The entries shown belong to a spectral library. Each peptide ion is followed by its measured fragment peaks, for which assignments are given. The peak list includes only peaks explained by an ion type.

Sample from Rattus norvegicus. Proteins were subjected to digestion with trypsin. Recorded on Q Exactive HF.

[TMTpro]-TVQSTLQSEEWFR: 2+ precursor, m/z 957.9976
120.081|8 "imm(F)"
175.119|13 "y1"
305.214|7 "cleaved tag"
406.262|8 "b1"
505.330|5 "b2"
508.266|6 "y3"
633.389|5 "b3"
803.457|6 "b5-H2O"
821.469|4 "b5"
853.382|4 "y6"
934.556|4 "b6"
1195.576|5 "y9"
1282.606|9 "y10"
1410.664|8 "y11"
1509.732|10 "y12"
1914.984|100 "precursor"
Reliability: 99%

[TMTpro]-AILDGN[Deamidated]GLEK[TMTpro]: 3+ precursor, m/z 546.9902
145.061|10 "int(DG-CO)"
173.056|10 "int(DG)"
215.139|5 "int(LE-CO)"
226.163|3 "y1²⁺"
229.118|8 "int(LD)"
230.077|4 "int(GN[Deamidated]G)"
243.134|3 "int(LE)"
288.082|3 "int(DGN[Deamidated])"
305.214|10 "cleaved tag"
345.104|3 "int(DGN[Deamidated]G)"
348.257|7 "a1"
376.251|51 "b1"
451.320|78 "y1"
461.340|9 "a2"
489.335|93 "b2"
562.351|31 "y2-H2O"
574.424|3 "a3"
580.362|100 "y2"
602.419|47 "b3"
693.446|12 "y3"
717.446|40 "b4"
750.468|8 "y4"
774.467|22 "b5"
889.494|11 "b6"
918.520|18 "a7"
928.505|9 "b7-H2O"
946.516|56 "b7"
Reliability: 99%